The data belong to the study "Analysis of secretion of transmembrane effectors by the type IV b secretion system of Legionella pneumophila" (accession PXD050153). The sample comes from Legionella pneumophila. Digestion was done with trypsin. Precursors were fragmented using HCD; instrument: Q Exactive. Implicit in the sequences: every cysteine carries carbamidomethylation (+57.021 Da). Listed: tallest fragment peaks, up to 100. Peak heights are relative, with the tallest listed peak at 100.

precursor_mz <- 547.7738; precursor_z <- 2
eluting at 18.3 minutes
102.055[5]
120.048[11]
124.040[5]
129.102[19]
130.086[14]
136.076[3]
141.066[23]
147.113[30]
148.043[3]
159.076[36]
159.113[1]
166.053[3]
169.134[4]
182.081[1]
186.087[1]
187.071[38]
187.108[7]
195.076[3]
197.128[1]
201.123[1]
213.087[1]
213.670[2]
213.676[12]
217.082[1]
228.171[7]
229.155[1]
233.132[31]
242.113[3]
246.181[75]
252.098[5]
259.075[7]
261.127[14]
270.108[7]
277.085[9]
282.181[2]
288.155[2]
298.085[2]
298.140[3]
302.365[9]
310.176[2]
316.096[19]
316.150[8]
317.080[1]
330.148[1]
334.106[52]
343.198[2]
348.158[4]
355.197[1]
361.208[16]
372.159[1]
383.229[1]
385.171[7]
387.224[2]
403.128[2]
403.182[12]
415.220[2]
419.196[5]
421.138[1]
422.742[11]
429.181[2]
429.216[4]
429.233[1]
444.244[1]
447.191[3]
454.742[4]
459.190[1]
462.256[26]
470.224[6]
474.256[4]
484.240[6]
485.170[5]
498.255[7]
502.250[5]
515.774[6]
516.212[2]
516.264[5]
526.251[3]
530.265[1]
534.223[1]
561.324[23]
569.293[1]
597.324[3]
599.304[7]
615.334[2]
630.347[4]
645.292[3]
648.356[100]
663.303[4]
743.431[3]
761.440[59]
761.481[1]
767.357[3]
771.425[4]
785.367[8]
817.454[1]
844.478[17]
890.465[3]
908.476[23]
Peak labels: 147.113 is y1 | 246.181 is y2 | 361.208 is y3 | 462.256 is y4 | 561.324 is y5 | 648.356 is y6 | 761.440 is y7 | 908.476 is y8 | 454.742 is y8^2 | 187.071 is b2 | 334.106 is b3 | 447.191 is b4 | 534.223 is b5 | 129.102 is y1-H2O | 130.086 is y1-NH3 | 228.171 is y2-H2O | 229.155 is y2-NH3 | 343.198 is y3-H2O | 444.244 is y4-H2O | 630.347 is y6-H2O | 743.431 is y7-H2O | 844.478 is y8-CH4SO | 890.465 is y8-H2O | 422.742 is y8-CH4SO^2 | 270.108 is b3-CH4SO | 316.096 is b3-H2O | 429.181 is b4-H2O | 470.224 is b5-CH4SO | 516.212 is b5-H2O | 569.293 is b6-CH4SO | 785.367 is b8-CH4SO | 159.076 is a2 | 419.196 is a4 | 515.774 is precursor-CH4SO^2 | 159.113 is int SV-CO | 187.108 is int SV | 201.123 is int LS | 217.082 is int TD | 233.132 is int M(ox)L-CO | 259.075 is int EM(ox)-H2O | 261.127 is int M(ox)L | 277.085 is int EM(ox) | 288.155 is int SVT | 298.140 is int VTD-H2O | 316.150 is int VTD | 330.148 is int M(ox)LS-H2O | 348.158 is int M(ox)LS | 403.182 is int SVTD | 415.220 is int VTDV | 102.055 is Imm-E
Leading candidate: GEM(ox)LSVTDVK (confidence 99%)
Modified residues: oxidation on M3; Theoretical neutral mass: 1093.5325 Da; Precursor error: +0.5 ppm; Explained intensity: 80%; Cleavages seen: 8 of 9; Organism: Legionella pneumophila; Measured neutral mass: 1093.533 Da; Order not shown by the fragments: G1-E2